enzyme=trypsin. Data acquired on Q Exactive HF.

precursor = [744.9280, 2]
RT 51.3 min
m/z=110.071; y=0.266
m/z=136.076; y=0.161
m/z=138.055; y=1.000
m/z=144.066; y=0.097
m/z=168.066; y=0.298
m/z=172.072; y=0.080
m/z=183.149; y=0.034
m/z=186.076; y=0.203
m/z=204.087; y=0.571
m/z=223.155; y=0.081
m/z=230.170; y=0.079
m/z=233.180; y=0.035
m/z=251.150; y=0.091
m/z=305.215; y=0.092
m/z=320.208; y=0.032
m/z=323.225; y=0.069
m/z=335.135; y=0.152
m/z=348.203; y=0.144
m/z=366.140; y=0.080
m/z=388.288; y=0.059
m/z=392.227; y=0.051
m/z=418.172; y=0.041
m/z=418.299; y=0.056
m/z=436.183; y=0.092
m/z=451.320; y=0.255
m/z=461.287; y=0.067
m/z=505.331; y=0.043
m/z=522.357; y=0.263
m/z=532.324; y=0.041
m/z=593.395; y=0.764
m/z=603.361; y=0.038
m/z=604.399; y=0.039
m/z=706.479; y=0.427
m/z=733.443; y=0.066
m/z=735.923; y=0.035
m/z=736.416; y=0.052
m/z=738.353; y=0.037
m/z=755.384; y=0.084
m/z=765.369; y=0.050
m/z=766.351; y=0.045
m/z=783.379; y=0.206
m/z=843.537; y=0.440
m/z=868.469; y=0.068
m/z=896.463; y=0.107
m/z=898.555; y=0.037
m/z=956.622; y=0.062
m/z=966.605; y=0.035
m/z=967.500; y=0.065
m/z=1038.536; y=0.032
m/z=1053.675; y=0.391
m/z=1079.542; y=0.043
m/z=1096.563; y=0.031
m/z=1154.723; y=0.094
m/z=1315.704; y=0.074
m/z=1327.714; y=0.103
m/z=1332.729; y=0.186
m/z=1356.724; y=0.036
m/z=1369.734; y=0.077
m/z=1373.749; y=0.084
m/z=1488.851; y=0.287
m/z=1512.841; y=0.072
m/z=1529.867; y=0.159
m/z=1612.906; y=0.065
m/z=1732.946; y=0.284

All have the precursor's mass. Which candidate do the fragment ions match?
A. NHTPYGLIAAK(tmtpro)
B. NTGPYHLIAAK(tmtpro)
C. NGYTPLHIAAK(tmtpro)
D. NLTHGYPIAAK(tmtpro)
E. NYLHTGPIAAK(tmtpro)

NGYTPLHIAAK(tmtpro), choice C.

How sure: almost certain
Matched peaks: y3 = 593.40; y5 = 843.54; y4 = 706.48; y7 = 1053.68; precursor = 1488.85; imm(H) = 110.07; y2 = 522.36; y1 = 451.32; b7 = 783.38; imm(Y) = 136.08; b3 = 335.14; int(PLH) = 348.20; b8 = 896.46; y8 = 1154.72; tag ion = 305.22; b4 = 436.18; int(LH) = 251.15; a7 = 755.38; int(LH-CO) = 223.16; b2 = 172.07; a8 = 868.47; int(PLHI) = 461.29; b9 = 967.50; y6 = 956.62; precursor-NH3++ = 736.42; b7-H2O = 765.37; b7-NH3 = 766.35; y2-NH3 = 505.33; b4-H2O = 418.17; int(PLHIA) = 532.32; int(PLHIAA) = 603.36; precursor-H2O++ = 735.92; b10 = 1038.54